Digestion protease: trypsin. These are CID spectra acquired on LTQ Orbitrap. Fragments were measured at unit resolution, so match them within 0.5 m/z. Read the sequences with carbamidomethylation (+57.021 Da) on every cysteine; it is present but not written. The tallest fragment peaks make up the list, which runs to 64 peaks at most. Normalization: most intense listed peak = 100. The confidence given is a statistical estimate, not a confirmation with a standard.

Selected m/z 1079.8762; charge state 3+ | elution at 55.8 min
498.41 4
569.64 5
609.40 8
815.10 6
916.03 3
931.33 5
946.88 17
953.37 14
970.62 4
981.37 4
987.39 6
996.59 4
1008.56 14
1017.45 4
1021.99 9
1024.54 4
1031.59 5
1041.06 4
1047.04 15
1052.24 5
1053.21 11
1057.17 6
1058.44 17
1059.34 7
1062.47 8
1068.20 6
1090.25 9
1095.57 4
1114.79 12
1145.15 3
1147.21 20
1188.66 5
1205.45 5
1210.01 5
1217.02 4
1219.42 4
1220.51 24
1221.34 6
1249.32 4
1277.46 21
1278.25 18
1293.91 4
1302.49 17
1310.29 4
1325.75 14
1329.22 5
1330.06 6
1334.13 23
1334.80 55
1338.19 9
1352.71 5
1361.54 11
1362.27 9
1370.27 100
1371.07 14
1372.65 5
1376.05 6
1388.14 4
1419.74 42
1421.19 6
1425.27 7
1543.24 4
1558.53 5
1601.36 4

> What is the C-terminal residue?
It is arginine (R).

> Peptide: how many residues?
29 amino acid residues.

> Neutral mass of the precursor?
First m/z − 1.00728, then × 3: 3236.607 Da.

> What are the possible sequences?
VDGGAVANNFLM[+15.9949]QFQADILGTQVERPKM[+15.9949]R (almost certain)

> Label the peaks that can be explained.
931.33: y7, 609.40: y10 2+, 953.37: y16 2+, 1147.21: y19 2+, 1220.51: y20 2+, 1277.46: y21 2+, 1334.80: y22 2+, 1370.27: y23 2+, 1419.74: y24 2+, 946.88: y24 3+, 1047.04: y28 3+, 1058.44: b11, 1205.45: b12, 1090.25: b21 2+, 1021.99: b28 3+, 1325.75: y22-H2O 2+, 1145.15: b22-H2O 2+, 1059.34: b11 13C

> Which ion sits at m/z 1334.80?
The m/z 1334.80 peak is y22 2+, meaning the last 22 residues (NNFLMQFQADILGTQVERPKMR), charge 2+.

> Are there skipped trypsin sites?
Uncut after K27; total 1.